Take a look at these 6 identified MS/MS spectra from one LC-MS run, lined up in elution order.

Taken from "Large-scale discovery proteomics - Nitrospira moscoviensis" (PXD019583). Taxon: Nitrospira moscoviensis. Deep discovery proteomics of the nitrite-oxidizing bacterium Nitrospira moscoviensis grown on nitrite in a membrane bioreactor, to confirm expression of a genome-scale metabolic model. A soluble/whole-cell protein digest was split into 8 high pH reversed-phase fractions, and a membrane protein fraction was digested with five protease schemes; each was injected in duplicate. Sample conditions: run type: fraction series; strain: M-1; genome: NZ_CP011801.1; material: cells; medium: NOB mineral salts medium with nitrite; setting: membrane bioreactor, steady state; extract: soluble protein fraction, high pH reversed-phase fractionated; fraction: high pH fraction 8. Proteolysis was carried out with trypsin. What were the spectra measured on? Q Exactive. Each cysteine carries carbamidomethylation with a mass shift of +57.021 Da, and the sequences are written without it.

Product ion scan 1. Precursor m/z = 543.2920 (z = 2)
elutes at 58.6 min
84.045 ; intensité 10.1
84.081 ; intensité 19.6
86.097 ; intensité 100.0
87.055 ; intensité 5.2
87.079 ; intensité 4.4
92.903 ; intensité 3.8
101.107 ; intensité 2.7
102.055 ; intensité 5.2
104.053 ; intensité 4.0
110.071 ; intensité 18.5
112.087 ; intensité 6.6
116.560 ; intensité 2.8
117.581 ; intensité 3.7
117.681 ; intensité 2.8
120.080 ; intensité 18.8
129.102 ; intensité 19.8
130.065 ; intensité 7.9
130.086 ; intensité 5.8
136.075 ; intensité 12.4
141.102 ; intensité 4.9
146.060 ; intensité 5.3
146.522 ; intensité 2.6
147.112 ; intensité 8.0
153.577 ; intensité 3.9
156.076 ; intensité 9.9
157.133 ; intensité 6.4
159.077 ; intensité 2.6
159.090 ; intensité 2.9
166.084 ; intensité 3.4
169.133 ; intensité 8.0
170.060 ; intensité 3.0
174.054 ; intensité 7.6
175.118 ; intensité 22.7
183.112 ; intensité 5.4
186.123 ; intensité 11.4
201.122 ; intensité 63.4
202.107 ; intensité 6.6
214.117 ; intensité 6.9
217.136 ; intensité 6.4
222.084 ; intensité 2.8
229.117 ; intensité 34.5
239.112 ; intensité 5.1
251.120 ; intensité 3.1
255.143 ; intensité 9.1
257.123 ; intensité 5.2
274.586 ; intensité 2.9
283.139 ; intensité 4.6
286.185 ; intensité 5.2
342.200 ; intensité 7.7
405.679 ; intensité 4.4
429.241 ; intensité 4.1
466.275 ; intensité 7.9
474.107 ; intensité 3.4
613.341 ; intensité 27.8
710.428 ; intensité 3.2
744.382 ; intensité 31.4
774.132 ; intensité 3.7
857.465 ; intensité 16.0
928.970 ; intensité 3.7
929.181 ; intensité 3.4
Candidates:
1. DLLMFYKR 0.99
Mods: none | Monoisotopic mass: 1084.5739 Da | Precursor error: -4.1 ppm | Intensity explained: 61% | Measured neutral mass: 1084.569 Da
Fragment ions:
84.045 ; intensité 10.1 <unassigned>
84.081 ; intensité 19.6 <immonium K-NH3>
86.097 ; intensité 100.0 <immonium L/I>
87.055 ; intensité 5.2 <unassigned>
87.079 ; intensité 4.4 <unassigned>
92.903 ; intensité 3.8 <unassigned>
101.107 ; intensité 2.7 <immonium K>
102.055 ; intensité 5.2 <unassigned>
104.053 ; intensité 4.0 <immonium M>
110.071 ; intensité 18.5 <unassigned>
112.087 ; intensité 6.6 <immonium R-NH3>
116.560 ; intensité 2.8 <unassigned>
117.581 ; intensité 3.7 <unassigned>
117.681 ; intensité 2.8 <unassigned>
120.080 ; intensité 18.8 <immonium F>
129.102 ; intensité 19.8 <unassigned>
130.065 ; intensité 7.9 <unassigned>
130.086 ; intensité 5.8 <unassigned>
136.075 ; intensité 12.4 <immonium Y>
141.102 ; intensité 4.9 <unassigned>
146.060 ; intensité 5.3 <unassigned>
146.522 ; intensité 2.6 <unassigned>
147.112 ; intensité 8.0 <unassigned>
153.577 ; intensité 3.9 <unassigned>
156.076 ; intensité 9.9 <unassigned>
157.133 ; intensité 6.4 <unassigned>
159.077 ; intensité 2.6 <unassigned>
159.090 ; intensité 2.9 <unassigned>
166.084 ; intensité 3.4 <unassigned>
169.133 ; intensité 8.0 <unassigned>
170.060 ; intensité 3.0 <unassigned>
174.054 ; intensité 7.6 <unassigned>
175.118 ; intensité 22.7 <y1>
183.112 ; intensité 5.4 <unassigned>
186.123 ; intensité 11.4 <unassigned>
201.122 ; intensité 63.4 <a2>
202.107 ; intensité 6.6 <unassigned>
214.117 ; intensité 6.9 <unassigned>
217.136 ; intensité 6.4 <unassigned>
222.084 ; intensité 2.8 <unassigned>
229.117 ; intensité 34.5 <b2>
239.112 ; intensité 5.1 <unassigned>
251.120 ; intensité 3.1 <unassigned>
255.143 ; intensité 9.1 <unassigned>
257.123 ; intensité 5.2 <unassigned>
274.586 ; intensité 2.9 <unassigned>
283.139 ; intensité 4.6 <unassigned>
286.185 ; intensité 5.2 <y2-NH3>
342.200 ; intensité 7.7 <b3>
405.679 ; intensité 4.4 <unassigned>
429.241 ; intensité 4.1 <y6²⁺>
466.275 ; intensité 7.9 <y3>
474.107 ; intensité 3.4 <unassigned>
613.341 ; intensité 27.8 <y4>
710.428 ; intensité 3.2 <unassigned>
744.382 ; intensité 31.4 <y5>
774.132 ; intensité 3.7 <unassigned>
857.465 ; intensité 16.0 <y6>
928.970 ; intensité 3.7 <unassigned>
929.181 ; intensité 3.4 <unassigned>

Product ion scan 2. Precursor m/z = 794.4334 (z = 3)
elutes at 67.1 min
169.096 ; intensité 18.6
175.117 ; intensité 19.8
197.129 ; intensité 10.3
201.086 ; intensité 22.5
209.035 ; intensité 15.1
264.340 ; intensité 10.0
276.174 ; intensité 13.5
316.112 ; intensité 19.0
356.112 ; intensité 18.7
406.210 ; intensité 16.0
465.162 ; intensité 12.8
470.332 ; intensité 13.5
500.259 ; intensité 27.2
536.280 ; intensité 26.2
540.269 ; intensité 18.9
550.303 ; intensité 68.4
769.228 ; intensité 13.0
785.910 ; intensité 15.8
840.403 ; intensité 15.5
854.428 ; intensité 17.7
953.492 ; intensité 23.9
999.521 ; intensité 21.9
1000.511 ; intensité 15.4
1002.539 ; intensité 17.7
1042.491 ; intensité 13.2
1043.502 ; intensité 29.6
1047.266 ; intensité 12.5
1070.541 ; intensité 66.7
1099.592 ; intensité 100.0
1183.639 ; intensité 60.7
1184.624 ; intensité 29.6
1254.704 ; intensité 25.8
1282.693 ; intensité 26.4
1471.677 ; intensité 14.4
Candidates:
1. IRQLETEEALVPAEEIKDAVK 0.90
Mods: none | Monoisotopic mass: 2380.2850 Da | Precursor error: -2.8 ppm | Intensity explained: 55% | Measured neutral mass: 2380.278 Da
Fragment ions:
169.096 ; intensité 18.6 <int(PA)>
175.117 ; intensité 19.8 <unassigned>
197.129 ; intensité 10.3 <int(VP)>
201.086 ; intensité 22.5 <int(EA)>
209.035 ; intensité 15.1 <unassigned>
264.340 ; intensité 10.0 <unassigned>
276.174 ; intensité 13.5 <unassigned>
316.112 ; intensité 19.0 <unassigned>
356.112 ; intensité 18.7 <unassigned>
406.210 ; intensité 16.0 <unassigned>
465.162 ; intensité 12.8 <unassigned>
470.332 ; intensité 13.5 <unassigned>
500.259 ; intensité 27.2 <b8²⁺>
536.280 ; intensité 26.2 <unassigned>
540.269 ; intensité 18.9 <unassigned>
550.303 ; intensité 68.4 <y10²⁺>
769.228 ; intensité 13.0 <unassigned>
785.910 ; intensité 15.8 <unassigned>
840.403 ; intensité 15.5 <unassigned>
854.428 ; intensité 17.7 <unassigned>
953.492 ; intensité 23.9 <unassigned>
999.521 ; intensité 21.9 <b8>
1000.511 ; intensité 15.4 <unassigned>
1002.539 ; intensité 17.7 <y9>
1042.491 ; intensité 13.2 <unassigned>
1043.502 ; intensité 29.6 <unassigned>
1047.266 ; intensité 12.5 <unassigned>
1070.541 ; intensité 66.7 <b9>
1099.592 ; intensité 100.0 <y10>
1183.639 ; intensité 60.7 <b10>
1184.624 ; intensité 29.6 <unassigned>
1254.704 ; intensité 25.8 <a11>
1282.693 ; intensité 26.4 <b11>
1471.677 ; intensité 14.4 <unassigned>

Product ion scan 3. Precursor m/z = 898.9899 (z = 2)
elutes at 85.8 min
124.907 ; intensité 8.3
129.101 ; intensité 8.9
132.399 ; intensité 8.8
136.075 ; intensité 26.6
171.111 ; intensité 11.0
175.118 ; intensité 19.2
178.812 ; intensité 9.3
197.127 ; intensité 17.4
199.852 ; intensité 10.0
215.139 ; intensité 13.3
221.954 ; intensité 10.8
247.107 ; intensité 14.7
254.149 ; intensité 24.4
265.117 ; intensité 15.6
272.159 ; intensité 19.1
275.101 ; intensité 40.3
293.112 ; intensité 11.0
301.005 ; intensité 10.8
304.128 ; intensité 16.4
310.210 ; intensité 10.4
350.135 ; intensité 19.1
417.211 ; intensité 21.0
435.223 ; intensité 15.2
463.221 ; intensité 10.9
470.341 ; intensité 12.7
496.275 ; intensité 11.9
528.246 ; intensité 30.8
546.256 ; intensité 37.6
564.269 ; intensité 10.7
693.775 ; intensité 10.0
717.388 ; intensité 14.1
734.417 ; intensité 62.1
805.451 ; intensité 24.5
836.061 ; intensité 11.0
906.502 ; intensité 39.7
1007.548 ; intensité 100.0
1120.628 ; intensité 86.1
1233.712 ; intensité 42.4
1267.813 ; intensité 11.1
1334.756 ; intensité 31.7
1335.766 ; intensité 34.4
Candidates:
1. EYGLTLITTAPTVVYR 0.99
Mods: none | Monoisotopic mass: 1795.9720 Da | Precursor error: -3.8 ppm | Intensity explained: 77% | Measured neutral mass: 1795.965 Da
Fragment ions:
124.907 ; intensité 8.3 <unassigned>
129.101 ; intensité 8.9 <unassigned>
132.399 ; intensité 8.8 <unassigned>
136.075 ; intensité 26.6 <immonium Y>
171.111 ; intensité 11.0 <int(GL)>
175.118 ; intensité 19.2 <y1>
178.812 ; intensité 9.3 <unassigned>
197.127 ; intensité 17.4 <int(LT-H2O)>
199.852 ; intensité 10.0 <unassigned>
215.139 ; intensité 13.3 <int(LT)>
221.954 ; intensité 10.8 <unassigned>
247.107 ; intensité 14.7 <unassigned>
254.149 ; intensité 24.4 <int(GLT-H2O)>
265.117 ; intensité 15.6 <a2>
272.159 ; intensité 19.1 <int(GLT)>
275.101 ; intensité 40.3 <b2-H2O>
293.112 ; intensité 11.0 <b2>
301.005 ; intensité 10.8 <unassigned>
304.128 ; intensité 16.4 <unassigned>
310.210 ; intensité 10.4 <unassigned>
350.135 ; intensité 19.1 <b3>
417.211 ; intensité 21.0 <unassigned>
435.223 ; intensité 15.2 <a4>
463.221 ; intensité 10.9 <b4>
470.341 ; intensité 12.7 <unassigned>
496.275 ; intensité 11.9 <unassigned>
528.246 ; intensité 30.8 <unassigned>
546.256 ; intensité 37.6 <b5-H2O>
564.269 ; intensité 10.7 <b5>
693.775 ; intensité 10.0 <unassigned>
717.388 ; intensité 14.1 <y6-NH3>
734.417 ; intensité 62.1 <y6>
805.451 ; intensité 24.5 <y7>
836.061 ; intensité 11.0 <unassigned>
906.502 ; intensité 39.7 <y8>
1007.548 ; intensité 100.0 <y9>
1120.628 ; intensité 86.1 <y10>
1233.712 ; intensité 42.4 <y11>
1267.813 ; intensité 11.1 <unassigned>
1334.756 ; intensité 31.7 <y12>
1335.766 ; intensité 34.4 <y12 13C>

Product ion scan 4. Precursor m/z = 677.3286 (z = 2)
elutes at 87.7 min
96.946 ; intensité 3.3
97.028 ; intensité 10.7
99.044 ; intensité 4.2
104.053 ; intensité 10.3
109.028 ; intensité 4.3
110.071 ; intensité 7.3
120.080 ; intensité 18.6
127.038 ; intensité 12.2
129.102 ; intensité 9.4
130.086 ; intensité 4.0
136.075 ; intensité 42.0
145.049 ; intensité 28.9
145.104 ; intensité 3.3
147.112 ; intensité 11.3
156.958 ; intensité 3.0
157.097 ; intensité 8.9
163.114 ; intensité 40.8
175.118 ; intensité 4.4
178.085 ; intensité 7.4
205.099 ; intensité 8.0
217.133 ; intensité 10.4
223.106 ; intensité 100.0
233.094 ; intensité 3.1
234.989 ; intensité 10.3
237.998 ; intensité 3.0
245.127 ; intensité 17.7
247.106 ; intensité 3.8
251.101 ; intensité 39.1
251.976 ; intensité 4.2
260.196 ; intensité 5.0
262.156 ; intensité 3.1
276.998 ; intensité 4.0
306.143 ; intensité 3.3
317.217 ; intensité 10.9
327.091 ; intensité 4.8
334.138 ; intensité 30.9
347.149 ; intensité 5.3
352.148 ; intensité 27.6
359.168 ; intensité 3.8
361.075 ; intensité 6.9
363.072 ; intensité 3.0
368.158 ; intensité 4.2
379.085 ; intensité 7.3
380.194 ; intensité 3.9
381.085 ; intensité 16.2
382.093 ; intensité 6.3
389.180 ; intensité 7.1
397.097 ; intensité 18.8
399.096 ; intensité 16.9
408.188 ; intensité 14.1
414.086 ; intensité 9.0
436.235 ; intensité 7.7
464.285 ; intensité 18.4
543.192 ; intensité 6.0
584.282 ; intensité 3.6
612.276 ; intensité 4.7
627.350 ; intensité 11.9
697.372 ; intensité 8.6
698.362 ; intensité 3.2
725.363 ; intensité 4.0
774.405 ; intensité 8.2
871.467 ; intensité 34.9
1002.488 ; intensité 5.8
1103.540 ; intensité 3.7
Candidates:
1. SYTMPFYFGLK 0.99
Mods: none | Monoisotopic mass: 1352.6475 Da | Precursor error: -3.6 ppm | Intensity explained: 57% | Measured neutral mass: 1352.643 Da
Fragment ions:
96.946 ; intensité 3.3 <unassigned>
97.028 ; intensité 10.7 <unassigned>
99.044 ; intensité 4.2 <unassigned>
104.053 ; intensité 10.3 <immonium M>
109.028 ; intensité 4.3 <unassigned>
110.071 ; intensité 7.3 <unassigned>
120.080 ; intensité 18.6 <immonium F>
127.038 ; intensité 12.2 <unassigned>
129.102 ; intensité 9.4 <y1-H2O>
130.086 ; intensité 4.0 <y1-NH3>
136.075 ; intensité 42.0 <immonium Y>
145.049 ; intensité 28.9 <unassigned>
145.104 ; intensité 3.3 <unassigned>
147.112 ; intensité 11.3 <y1>
156.958 ; intensité 3.0 <unassigned>
157.097 ; intensité 8.9 <unassigned>
163.114 ; intensité 40.8 <unassigned>
175.118 ; intensité 4.4 <unassigned>
178.085 ; intensité 7.4 <unassigned>
205.099 ; intensité 8.0 <unassigned>
217.133 ; intensité 10.4 <int(PF-CO)>
223.106 ; intensité 100.0 <a2>
233.094 ; intensité 3.1 <b2-H2O>
234.989 ; intensité 10.3 <unassigned>
237.998 ; intensité 3.0 <unassigned>
245.127 ; intensité 17.7 <int(PF)>
247.106 ; intensité 3.8 <unassigned>
251.101 ; intensité 39.1 <b2>
251.976 ; intensité 4.2 <unassigned>
260.196 ; intensité 5.0 <y2>
262.156 ; intensité 3.1 <unassigned>
276.998 ; intensité 4.0 <unassigned>
306.143 ; intensité 3.3 <unassigned>
317.217 ; intensité 10.9 <y3>
327.091 ; intensité 4.8 <unassigned>
334.138 ; intensité 30.9 <b3-H2O>
347.149 ; intensité 5.3 <unassigned>
352.148 ; intensité 27.6 <b3>
359.168 ; intensité 3.8 <unassigned>
361.075 ; intensité 6.9 <unassigned>
363.072 ; intensité 3.0 <unassigned>
368.158 ; intensité 4.2 <int(YFG)>
379.085 ; intensité 7.3 <unassigned>
380.194 ; intensité 3.9 <unassigned>
381.085 ; intensité 16.2 <unassigned>
382.093 ; intensité 6.3 <unassigned>
389.180 ; intensité 7.1 <unassigned>
397.097 ; intensité 18.8 <unassigned>
399.096 ; intensité 16.9 <unassigned>
408.188 ; intensité 14.1 <int(PFY)>
414.086 ; intensité 9.0 <unassigned>
436.235 ; intensité 7.7 <y7²⁺>
464.285 ; intensité 18.4 <y4>
543.192 ; intensité 6.0 <unassigned>
584.282 ; intensité 3.6 <unassigned>
612.276 ; intensité 4.7 <int(PFYFG)>
627.350 ; intensité 11.9 <y5>
697.372 ; intensité 8.6 <unassigned>
698.362 ; intensité 3.2 <unassigned>
725.363 ; intensité 4.0 <int(PFYFGL)>
774.405 ; intensité 8.2 <unassigned>
871.467 ; intensité 34.9 <y7>
1002.488 ; intensité 5.8 <unassigned>
1103.540 ; intensité 3.7 <unassigned>

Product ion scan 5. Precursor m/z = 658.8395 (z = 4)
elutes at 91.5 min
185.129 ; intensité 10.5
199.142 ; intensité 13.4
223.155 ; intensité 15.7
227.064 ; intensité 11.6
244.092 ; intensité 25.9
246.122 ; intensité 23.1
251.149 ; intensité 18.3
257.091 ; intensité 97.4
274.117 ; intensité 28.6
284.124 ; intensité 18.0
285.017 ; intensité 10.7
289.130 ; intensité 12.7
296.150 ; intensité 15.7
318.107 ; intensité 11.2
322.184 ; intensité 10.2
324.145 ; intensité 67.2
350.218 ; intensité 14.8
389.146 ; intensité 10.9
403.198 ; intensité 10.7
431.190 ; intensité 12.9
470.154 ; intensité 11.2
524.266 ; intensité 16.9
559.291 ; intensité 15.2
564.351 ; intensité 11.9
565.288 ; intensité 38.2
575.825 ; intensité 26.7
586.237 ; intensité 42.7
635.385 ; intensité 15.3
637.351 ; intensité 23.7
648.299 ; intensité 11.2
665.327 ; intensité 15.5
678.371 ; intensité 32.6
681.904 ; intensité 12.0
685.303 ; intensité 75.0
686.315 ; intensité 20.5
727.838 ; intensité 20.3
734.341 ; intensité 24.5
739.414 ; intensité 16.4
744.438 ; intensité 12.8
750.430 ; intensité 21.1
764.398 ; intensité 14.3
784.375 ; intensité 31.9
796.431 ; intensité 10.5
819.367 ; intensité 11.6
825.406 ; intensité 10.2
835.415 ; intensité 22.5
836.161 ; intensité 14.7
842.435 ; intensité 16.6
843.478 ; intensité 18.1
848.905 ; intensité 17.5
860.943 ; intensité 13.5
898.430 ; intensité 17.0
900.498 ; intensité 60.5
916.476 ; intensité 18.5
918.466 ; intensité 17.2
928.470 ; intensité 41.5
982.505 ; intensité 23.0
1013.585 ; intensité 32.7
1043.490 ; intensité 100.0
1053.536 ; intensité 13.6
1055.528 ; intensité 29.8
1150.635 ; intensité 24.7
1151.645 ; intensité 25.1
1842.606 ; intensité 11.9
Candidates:
1. HWFDVVQDQDLVHLGHAALLYR 0.99
Mods: none | Monoisotopic mass: 2631.3346 Da | Precursor error: -2.2 ppm | Intensity explained: 35% | Measured neutral mass: 2631.329 Da
Fragment ions:
185.129 ; intensité 10.5 <unassigned>
199.142 ; intensité 13.4 <unassigned>
223.155 ; intensité 15.7 <unassigned>
227.064 ; intensité 11.6 <unassigned>
244.092 ; intensité 25.9 <unassigned>
246.122 ; intensité 23.1 <unassigned>
251.149 ; intensité 18.3 <unassigned>
257.091 ; intensité 97.4 <unassigned>
274.117 ; intensité 28.6 <unassigned>
284.124 ; intensité 18.0 <unassigned>
285.017 ; intensité 10.7 <unassigned>
289.130 ; intensité 12.7 <unassigned>
296.150 ; intensité 15.7 <a2>
318.107 ; intensité 11.2 <unassigned>
322.184 ; intensité 10.2 <unassigned>
324.145 ; intensité 67.2 <b2>
350.218 ; intensité 14.8 <int(LVH)>
389.146 ; intensité 10.9 <unassigned>
403.198 ; intensité 10.7 <unassigned>
431.190 ; intensité 12.9 <unassigned>
470.154 ; intensité 11.2 <unassigned>
524.266 ; intensité 16.9 <unassigned>
559.291 ; intensité 15.2 <unassigned>
564.351 ; intensité 11.9 <y4>
565.288 ; intensité 38.2 <unassigned>
575.825 ; intensité 26.7 <y10²⁺>
586.237 ; intensité 42.7 <b4>
635.385 ; intensité 15.3 <y5>
637.351 ; intensité 23.7 <unassigned>
648.299 ; intensité 11.2 <unassigned>
665.327 ; intensité 15.5 <unassigned>
678.371 ; intensité 32.6 <unassigned>
681.904 ; intensité 12.0 <y12²⁺>
685.303 ; intensité 75.0 <b5>
686.315 ; intensité 20.5 <unassigned>
727.838 ; intensité 20.3 <unassigned>
734.341 ; intensité 24.5 <unassigned>
739.414 ; intensité 16.4 <y13²⁺>
744.438 ; intensité 12.8 <unassigned>
750.430 ; intensité 21.1 <unassigned>
764.398 ; intensité 14.3 <unassigned>
784.375 ; intensité 31.9 <b6>
796.431 ; intensité 10.5 <unassigned>
819.367 ; intensité 11.6 <unassigned>
825.406 ; intensité 10.2 <unassigned>
835.415 ; intensité 22.5 <unassigned>
836.161 ; intensité 14.7 <unassigned>
842.435 ; intensité 16.6 <unassigned>
843.478 ; intensité 18.1 <y7>
848.905 ; intensité 17.5 <unassigned>
860.943 ; intensité 13.5 <y15²⁺>
898.430 ; intensité 17.0 <unassigned>
900.498 ; intensité 60.5 <y8>
916.476 ; intensité 18.5 <y16-NH3²⁺>
918.466 ; intensité 17.2 <unassigned>
928.470 ; intensité 41.5 <unassigned>
982.505 ; intensité 23.0 <unassigned>
1013.585 ; intensité 32.7 <y9>
1043.490 ; intensité 100.0 <unassigned>
1053.536 ; intensité 13.6 <unassigned>
1055.528 ; intensité 29.8 <unassigned>
1150.635 ; intensité 24.7 <y10>
1151.645 ; intensité 25.1 <y10 13C>
1842.606 ; intensité 11.9 <unassigned>

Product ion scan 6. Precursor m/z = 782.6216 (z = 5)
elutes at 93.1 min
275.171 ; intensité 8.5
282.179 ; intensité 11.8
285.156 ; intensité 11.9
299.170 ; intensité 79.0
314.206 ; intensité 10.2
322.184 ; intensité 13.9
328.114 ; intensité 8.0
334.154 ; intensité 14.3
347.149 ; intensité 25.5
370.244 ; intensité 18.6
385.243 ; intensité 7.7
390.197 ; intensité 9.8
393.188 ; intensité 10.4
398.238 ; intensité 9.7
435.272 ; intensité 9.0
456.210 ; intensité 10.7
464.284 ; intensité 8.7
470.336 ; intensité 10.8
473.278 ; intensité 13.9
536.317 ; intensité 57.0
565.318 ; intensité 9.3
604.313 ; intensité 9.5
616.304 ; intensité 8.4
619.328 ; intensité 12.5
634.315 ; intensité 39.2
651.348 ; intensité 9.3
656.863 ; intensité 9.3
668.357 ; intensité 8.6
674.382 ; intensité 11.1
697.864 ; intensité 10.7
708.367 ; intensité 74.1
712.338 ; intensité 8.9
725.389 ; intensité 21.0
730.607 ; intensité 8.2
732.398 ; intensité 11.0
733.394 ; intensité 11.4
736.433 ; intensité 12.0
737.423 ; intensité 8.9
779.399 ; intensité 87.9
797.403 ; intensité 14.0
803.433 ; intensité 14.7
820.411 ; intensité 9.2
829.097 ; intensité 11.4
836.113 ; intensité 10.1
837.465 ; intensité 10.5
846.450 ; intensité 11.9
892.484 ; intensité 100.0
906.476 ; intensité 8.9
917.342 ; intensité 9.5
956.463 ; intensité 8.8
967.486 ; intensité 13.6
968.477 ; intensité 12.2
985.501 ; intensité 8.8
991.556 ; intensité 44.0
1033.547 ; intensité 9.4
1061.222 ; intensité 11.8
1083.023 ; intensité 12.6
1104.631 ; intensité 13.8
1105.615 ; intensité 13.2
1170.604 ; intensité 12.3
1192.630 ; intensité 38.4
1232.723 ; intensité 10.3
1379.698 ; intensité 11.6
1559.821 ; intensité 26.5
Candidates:
1. IGQVSLIALHTPGHTPGSVSFHLPDDKLVLAGDTLFR 0.90
Mods: none | Monoisotopic mass: 3908.0949 Da | Precursor error: -5.9 ppm | Intensity explained: 64% | Measured neutral mass: 3908.072 Da
Fragment ions:
275.171 ; intensité 8.5 <unassigned>
282.179 ; intensité 11.8 <unassigned>
285.156 ; intensité 11.9 <int(GQV)>
299.170 ; intensité 79.0 <b3>
314.206 ; intensité 10.2 <int(SLI)>
322.184 ; intensité 13.9 <y2>
328.114 ; intensité 8.0 <int(PDD)>
334.154 ; intensité 14.3 <unassigned>
347.149 ; intensité 25.5 <unassigned>
370.244 ; intensité 18.6 <a4>
385.243 ; intensité 7.7 <int(SLIA)>
390.197 ; intensité 9.8 <unassigned>
393.188 ; intensité 10.4 <int(HTPG)>
398.238 ; intensité 9.7 <b4>
435.272 ; intensité 9.0 <y3>
456.210 ; intensité 10.7 <int(PDDK)>
464.284 ; intensité 8.7 <unassigned>
470.336 ; intensité 10.8 <unassigned>
473.278 ; intensité 13.9 <unassigned>
536.317 ; intensité 57.0 <y4>
565.318 ; intensité 9.3 <unassigned>
604.313 ; intensité 9.5 <unassigned>
616.304 ; intensité 8.4 <unassigned>
619.328 ; intensité 12.5 <unassigned>
634.315 ; intensité 39.2 <y5-NH3>
651.348 ; intensité 9.3 <y5>
656.863 ; intensité 9.3 <unassigned>
668.357 ; intensité 8.6 <int(PDDKLV)>
674.382 ; intensité 11.1 <y12²⁺>
697.864 ; intensité 10.7 <unassigned>
708.367 ; intensité 74.1 <y6>
712.338 ; intensité 8.9 <unassigned>
725.389 ; intensité 21.0 <unassigned>
730.607 ; intensité 8.2 <unassigned>
732.398 ; intensité 11.0 <unassigned>
733.394 ; intensité 11.4 <unassigned>
736.433 ; intensité 12.0 <unassigned>
737.423 ; intensité 8.9 <unassigned>
779.399 ; intensité 87.9 <y7>
797.403 ; intensité 14.0 <unassigned>
803.433 ; intensité 14.7 <b16-NH3²⁺>
820.411 ; intensité 9.2 <unassigned>
829.097 ; intensité 11.4 <y23³⁺>
836.113 ; intensité 10.1 <unassigned>
837.465 ; intensité 10.5 <unassigned>
846.450 ; intensité 11.9 <unassigned>
892.484 ; intensité 100.0 <y8>
906.476 ; intensité 8.9 <unassigned>
917.342 ; intensité 9.5 <unassigned>
956.463 ; intensité 8.8 <unassigned>
967.486 ; intensité 13.6 <unassigned>
968.477 ; intensité 12.2 <unassigned>
985.501 ; intensité 8.8 <unassigned>
991.556 ; intensité 44.0 <y9>
1033.547 ; intensité 9.4 <unassigned>
1061.222 ; intensité 11.8 <unassigned>
1083.023 ; intensité 12.6 <unassigned>
1104.631 ; intensité 13.8 <y10>
1105.615 ; intensité 13.2 <unassigned>
1170.604 ; intensité 12.3 <unassigned>
1192.630 ; intensité 38.4 <y22²⁺>
1232.723 ; intensité 10.3 <y11>
1379.698 ; intensité 11.6 <y26-H2O²⁺>
1559.821 ; intensité 26.5 <y14>